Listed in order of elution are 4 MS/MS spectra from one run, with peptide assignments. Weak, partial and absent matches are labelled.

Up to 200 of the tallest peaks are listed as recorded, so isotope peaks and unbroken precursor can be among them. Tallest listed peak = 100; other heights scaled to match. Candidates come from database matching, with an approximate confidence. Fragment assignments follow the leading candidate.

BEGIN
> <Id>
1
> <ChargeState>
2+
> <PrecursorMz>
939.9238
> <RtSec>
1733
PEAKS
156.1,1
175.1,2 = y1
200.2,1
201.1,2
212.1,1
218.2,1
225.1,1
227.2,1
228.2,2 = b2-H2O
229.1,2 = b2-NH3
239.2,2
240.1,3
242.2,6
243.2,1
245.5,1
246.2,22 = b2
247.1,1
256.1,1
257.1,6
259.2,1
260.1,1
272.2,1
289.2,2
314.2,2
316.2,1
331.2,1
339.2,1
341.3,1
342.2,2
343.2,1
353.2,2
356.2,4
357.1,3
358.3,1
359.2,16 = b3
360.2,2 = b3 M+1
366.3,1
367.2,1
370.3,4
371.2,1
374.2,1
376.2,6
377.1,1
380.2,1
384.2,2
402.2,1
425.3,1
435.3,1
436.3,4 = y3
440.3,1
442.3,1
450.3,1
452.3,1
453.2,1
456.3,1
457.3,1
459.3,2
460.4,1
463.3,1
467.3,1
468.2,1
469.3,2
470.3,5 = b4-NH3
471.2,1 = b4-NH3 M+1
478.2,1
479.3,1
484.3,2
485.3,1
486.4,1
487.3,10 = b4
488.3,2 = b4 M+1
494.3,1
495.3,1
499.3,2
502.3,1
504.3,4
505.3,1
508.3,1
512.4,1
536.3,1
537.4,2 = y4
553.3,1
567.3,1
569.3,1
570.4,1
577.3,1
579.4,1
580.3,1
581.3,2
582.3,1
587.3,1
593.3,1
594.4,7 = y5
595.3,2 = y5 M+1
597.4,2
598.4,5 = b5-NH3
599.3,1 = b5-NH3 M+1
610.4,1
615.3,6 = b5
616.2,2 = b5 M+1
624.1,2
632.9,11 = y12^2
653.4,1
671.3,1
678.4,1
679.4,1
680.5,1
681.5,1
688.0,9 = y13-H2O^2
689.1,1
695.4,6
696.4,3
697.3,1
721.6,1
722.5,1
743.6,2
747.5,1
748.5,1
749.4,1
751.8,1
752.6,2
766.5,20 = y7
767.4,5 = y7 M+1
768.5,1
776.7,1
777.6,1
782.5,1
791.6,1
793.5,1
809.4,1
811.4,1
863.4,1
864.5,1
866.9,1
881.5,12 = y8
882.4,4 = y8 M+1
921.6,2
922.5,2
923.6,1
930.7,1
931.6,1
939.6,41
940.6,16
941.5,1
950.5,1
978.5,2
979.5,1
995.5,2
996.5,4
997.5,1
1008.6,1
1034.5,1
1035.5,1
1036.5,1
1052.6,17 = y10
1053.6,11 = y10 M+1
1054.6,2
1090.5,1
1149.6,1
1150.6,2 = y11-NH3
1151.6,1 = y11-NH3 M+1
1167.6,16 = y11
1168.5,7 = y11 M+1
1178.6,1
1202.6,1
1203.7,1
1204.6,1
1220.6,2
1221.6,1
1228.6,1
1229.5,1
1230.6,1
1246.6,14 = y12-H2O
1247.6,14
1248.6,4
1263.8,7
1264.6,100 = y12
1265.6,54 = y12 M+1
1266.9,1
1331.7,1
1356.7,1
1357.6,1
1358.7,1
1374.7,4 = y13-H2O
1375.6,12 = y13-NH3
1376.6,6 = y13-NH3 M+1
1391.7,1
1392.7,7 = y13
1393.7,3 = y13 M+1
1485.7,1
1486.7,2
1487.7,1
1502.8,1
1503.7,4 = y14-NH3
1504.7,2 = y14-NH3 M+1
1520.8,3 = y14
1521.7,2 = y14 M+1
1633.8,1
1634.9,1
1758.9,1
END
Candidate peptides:
  MNLQQPN[+0.9840]GNDATGTFNR (toss-up)
  MNLQQPNGN[+0.9840]DATGTFNR (long shot)
The fragments leave the site open.

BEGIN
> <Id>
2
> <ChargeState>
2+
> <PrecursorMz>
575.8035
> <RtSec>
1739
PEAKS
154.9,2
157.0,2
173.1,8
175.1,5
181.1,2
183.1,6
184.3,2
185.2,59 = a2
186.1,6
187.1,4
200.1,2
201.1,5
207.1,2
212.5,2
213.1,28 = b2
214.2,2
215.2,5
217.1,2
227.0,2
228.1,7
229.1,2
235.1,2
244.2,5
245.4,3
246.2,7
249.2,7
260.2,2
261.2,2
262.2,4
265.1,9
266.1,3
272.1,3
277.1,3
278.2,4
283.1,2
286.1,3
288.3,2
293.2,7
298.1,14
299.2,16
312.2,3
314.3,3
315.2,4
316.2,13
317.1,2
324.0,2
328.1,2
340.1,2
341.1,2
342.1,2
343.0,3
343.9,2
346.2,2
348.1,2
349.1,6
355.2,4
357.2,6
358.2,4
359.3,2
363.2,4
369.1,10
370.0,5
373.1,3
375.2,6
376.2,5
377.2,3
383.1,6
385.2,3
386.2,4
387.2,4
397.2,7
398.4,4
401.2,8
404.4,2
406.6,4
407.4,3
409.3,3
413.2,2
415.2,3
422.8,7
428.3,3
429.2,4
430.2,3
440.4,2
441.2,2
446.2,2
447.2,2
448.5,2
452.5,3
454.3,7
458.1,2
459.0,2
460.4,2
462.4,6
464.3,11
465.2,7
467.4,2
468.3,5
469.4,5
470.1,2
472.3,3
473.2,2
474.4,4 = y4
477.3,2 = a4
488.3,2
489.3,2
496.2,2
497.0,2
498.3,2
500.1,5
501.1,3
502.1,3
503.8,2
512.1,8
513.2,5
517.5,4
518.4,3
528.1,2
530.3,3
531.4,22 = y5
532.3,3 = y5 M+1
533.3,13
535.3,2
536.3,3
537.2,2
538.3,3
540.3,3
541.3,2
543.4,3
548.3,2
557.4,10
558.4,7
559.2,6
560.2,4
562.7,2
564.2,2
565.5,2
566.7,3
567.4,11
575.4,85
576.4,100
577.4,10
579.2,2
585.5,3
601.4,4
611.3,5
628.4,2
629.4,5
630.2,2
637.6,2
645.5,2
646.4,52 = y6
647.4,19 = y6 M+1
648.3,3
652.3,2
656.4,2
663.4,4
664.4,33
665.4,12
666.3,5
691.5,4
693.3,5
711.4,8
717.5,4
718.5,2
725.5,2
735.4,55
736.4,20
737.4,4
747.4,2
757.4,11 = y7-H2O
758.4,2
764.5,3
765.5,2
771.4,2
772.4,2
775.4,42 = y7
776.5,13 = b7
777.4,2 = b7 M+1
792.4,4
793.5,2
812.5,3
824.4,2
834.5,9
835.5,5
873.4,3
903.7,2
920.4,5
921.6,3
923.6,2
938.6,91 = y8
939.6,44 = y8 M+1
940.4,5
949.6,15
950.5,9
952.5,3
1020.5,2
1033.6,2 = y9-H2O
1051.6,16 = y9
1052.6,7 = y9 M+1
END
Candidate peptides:
  VLYEN[+0.9840]GVEVK (near certain)
Modifications: deamidation on N5 | Formula: C52H83N11O18 | Intensity explained: 29% | Cleavages seen: 7 of 9 | Order taken from the database: E8-K10

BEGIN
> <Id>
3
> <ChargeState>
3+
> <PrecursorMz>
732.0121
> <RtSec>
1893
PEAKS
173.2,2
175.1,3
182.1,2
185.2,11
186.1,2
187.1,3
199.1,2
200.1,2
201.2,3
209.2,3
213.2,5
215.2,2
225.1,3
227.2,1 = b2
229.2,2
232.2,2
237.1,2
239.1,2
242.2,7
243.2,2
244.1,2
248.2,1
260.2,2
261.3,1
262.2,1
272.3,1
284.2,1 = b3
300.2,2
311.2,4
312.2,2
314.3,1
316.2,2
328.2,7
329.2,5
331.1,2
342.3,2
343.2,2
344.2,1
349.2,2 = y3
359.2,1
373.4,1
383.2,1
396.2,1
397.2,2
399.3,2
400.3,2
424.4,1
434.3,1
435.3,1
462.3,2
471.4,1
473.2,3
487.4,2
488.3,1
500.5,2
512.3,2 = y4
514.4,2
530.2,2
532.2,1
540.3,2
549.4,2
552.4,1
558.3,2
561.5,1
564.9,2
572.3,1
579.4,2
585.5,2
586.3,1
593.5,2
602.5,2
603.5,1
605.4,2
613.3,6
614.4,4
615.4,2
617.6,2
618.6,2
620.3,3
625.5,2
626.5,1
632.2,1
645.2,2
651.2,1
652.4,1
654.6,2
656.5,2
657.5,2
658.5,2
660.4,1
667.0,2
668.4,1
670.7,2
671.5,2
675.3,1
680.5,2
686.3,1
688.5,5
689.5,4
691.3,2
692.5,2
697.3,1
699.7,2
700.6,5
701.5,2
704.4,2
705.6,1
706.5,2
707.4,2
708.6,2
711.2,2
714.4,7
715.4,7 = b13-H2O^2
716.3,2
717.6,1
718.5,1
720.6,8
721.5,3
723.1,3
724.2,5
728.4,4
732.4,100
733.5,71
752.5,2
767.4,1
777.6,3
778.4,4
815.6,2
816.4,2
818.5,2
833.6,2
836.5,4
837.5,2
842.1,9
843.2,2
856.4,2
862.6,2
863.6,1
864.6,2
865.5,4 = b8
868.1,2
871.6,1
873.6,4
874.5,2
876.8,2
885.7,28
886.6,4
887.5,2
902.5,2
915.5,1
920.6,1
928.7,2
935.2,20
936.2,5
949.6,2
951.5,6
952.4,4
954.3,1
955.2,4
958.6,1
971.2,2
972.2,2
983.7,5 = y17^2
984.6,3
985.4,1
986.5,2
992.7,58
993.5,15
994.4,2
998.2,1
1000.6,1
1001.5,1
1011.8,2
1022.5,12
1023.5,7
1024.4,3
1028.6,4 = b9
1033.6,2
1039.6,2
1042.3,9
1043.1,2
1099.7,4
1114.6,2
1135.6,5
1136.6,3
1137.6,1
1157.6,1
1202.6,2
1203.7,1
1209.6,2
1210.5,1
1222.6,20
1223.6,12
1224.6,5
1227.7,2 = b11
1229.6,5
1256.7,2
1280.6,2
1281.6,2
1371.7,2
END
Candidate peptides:
  IIGDHTDLYAQGYFSYDSK picked at isotope +1 (long shot)

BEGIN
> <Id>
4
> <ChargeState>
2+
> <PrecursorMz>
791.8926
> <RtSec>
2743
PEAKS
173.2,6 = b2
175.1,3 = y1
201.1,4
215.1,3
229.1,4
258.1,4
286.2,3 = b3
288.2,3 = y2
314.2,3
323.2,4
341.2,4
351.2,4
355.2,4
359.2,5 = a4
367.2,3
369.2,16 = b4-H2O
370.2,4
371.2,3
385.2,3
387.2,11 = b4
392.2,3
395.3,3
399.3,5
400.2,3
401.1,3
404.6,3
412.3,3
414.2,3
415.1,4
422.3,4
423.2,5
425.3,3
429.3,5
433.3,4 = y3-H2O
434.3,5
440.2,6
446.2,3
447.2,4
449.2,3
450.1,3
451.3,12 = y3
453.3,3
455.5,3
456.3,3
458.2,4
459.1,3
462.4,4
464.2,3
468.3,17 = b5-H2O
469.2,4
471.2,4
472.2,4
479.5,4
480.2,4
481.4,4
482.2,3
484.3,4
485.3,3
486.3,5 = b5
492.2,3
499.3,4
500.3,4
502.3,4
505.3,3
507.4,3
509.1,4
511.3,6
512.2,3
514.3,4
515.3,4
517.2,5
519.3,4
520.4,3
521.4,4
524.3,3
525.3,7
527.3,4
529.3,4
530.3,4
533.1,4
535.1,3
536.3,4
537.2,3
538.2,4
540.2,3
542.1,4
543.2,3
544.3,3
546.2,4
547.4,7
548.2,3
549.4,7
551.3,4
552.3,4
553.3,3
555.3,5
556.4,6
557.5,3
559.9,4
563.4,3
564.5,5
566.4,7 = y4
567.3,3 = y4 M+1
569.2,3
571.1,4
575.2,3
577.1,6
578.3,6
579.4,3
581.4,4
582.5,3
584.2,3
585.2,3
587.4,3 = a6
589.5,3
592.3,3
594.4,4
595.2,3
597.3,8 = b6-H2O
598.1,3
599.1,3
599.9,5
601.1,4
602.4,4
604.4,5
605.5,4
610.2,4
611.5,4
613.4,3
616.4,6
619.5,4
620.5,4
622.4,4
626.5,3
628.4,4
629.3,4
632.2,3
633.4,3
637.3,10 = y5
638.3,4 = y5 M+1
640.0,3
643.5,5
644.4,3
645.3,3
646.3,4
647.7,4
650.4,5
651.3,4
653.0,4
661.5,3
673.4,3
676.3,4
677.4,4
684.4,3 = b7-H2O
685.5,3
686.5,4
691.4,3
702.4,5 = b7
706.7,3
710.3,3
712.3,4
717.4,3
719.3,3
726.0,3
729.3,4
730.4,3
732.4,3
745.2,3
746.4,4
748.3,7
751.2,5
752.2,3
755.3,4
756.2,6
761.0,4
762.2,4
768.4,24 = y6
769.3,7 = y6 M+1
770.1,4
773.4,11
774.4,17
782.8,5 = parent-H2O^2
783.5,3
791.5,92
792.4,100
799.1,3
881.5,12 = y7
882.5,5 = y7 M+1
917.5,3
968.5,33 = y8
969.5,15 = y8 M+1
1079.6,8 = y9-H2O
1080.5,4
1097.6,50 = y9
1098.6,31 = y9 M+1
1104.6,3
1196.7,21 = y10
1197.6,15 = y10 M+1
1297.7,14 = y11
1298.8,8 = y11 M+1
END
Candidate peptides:
  N[+0.9840]GLTVESIMADYLR (near certain)
Modifications: deamidation on N1 | Formula: C68H111N17O24S | Intensity explained: 31% | Cleavages seen: 12 of 13 | Order taken from the database: N1-G2

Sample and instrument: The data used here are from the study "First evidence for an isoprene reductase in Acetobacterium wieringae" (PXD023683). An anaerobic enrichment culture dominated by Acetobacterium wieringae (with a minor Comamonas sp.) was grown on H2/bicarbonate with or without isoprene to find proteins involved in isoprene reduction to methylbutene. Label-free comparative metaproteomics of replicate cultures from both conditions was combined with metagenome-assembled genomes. Sample conditions: organism: enrichment culture (Acetobacterium wieringae and Comamonas sp.); material: cells; medium: H2/bicarbonate minimal medium; treatment: no isoprene; time: 10 days. The protein sample was treated with trypsin for digestion. For these measurements the instrument was Orbitrap Fusion Lumos and fragmentation was done by HCD. Expect fragment mass errors of up to 0.5 m/z.